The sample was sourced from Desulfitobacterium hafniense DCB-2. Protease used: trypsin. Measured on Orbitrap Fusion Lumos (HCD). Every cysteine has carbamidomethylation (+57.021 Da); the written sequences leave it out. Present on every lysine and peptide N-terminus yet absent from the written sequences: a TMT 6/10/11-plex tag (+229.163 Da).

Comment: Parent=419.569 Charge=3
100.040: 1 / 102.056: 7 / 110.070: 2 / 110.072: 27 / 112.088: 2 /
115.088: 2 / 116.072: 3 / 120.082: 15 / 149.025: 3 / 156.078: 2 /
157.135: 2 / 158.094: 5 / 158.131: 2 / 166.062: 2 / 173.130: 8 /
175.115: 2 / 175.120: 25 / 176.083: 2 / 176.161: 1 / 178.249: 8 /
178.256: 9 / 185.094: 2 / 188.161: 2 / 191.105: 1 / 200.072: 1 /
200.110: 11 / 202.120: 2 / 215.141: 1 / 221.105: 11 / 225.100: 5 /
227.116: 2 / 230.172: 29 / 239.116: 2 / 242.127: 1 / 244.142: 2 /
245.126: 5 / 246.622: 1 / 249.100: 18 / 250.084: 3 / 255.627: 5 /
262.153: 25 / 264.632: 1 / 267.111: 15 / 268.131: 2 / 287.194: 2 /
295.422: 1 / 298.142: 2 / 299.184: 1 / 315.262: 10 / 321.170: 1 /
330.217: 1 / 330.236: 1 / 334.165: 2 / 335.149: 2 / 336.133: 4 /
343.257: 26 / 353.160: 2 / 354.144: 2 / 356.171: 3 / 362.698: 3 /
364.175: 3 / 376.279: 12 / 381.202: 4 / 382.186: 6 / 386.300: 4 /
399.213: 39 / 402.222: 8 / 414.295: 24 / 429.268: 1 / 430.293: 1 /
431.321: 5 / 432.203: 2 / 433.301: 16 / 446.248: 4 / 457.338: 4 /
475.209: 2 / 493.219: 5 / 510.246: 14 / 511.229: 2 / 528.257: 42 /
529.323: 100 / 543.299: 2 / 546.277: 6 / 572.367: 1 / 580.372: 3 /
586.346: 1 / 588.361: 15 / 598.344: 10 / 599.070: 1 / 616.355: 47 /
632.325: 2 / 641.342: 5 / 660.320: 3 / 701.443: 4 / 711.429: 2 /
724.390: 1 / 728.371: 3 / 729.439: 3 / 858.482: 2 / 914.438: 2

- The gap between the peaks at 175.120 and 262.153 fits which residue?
  The distance between the peaks is 87.033, which fits the residue mass of serine (S), 87.032.

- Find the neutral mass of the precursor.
  Mass (neutral) 1255.685 Da, computed as (m/z − 1.00728) × 3.

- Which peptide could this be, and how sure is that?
  LADSIEHSR
How sure: high, 99%

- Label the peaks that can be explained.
  b3 529.32, b4 616.36, y4 528.26, y3 399.21, cleaved tag 230.17, Imm-H 110.07, b1 343.26, y1 175.12, y2 262.15, b2 414.30, internal EH-H2O 249.10, internal EH 267.11, a4 588.36, y4-H2O 510.25, y3++ 200.11, b4-H2O 598.34, a1 315.26, Imm-E 102.06, y3-NH3 382.19, y1-NH3 158.09, y2-NH3 245.13, y4-H2O++ 255.63, internal HS 225.10, y5 641.34, internal EHS-H2O 336.13, a2 386.30, a5 701.44, y3-H2O 381.20, y6 728.37, b5 729.44, b6 858.48, internal EH-CO 239.12, y4-NH3 511.23, y8 914.44, b5-H2O 711.43, Imm-R-NH3 112.09, internal EHS 354.14, y2-H2O 244.14, y3-H2O++ 191.11, y4++ 264.63

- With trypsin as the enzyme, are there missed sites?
  Missed sites: 0.

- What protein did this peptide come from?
  methylaspartate ammonia-lyase (Dhaf_4400, B8FVK3), residues 112 to 120.

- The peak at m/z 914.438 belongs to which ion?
  The ion at m/z 914.438 is y8, corresponding to the last 8 residues (ADSIEHSR), charge 1+.

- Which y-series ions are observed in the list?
  y1, y2, y3, y4, y5, y6 and y8.